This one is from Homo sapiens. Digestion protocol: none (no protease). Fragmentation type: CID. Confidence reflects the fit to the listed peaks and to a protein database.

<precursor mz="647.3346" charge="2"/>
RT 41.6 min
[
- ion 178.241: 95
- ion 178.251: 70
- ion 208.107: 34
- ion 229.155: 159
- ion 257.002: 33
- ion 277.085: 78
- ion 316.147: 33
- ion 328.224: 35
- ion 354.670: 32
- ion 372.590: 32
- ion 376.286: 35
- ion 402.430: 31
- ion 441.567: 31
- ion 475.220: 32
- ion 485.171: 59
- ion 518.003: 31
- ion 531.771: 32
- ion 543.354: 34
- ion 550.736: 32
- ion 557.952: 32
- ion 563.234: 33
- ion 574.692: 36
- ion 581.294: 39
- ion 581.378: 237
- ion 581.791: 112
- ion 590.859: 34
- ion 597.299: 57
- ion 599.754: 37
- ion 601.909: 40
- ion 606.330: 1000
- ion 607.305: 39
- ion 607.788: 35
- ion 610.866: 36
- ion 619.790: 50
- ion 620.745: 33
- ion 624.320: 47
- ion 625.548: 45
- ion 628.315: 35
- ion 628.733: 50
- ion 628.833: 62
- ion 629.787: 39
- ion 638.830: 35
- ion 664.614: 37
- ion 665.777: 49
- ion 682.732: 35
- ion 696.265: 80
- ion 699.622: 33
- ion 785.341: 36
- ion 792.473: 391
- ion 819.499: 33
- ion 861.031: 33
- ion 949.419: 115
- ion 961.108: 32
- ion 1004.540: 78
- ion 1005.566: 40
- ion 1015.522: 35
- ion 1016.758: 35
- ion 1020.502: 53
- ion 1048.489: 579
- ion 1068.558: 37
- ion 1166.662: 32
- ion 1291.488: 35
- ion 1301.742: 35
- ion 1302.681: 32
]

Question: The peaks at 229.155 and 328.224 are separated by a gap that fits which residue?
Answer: Here the gap is 99.069, a match for valine (V) with its residue mass of 99.068.

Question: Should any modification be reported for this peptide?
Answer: Yes, it is modified: oxidation on M3.

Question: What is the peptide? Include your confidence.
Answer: QPM(+15.99)EPNPRVPL [firm, 99%]

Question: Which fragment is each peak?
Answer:
208.107	b2-H2O
229.155	y2
328.224	y3
475.220	b8-NH3++
485.171	b4-NH3
581.378	y5
581.791	b10++
638.830	prec-NH3++
696.265	b6-NH3
792.473	y7
949.419	b8-NH3
1048.489	b9-NH3
1068.558	y9

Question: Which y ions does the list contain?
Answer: y2, y3, y5, y7 and y9.

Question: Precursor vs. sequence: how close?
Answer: The expected m/z is 647.3346, making the error 0.0 ppm.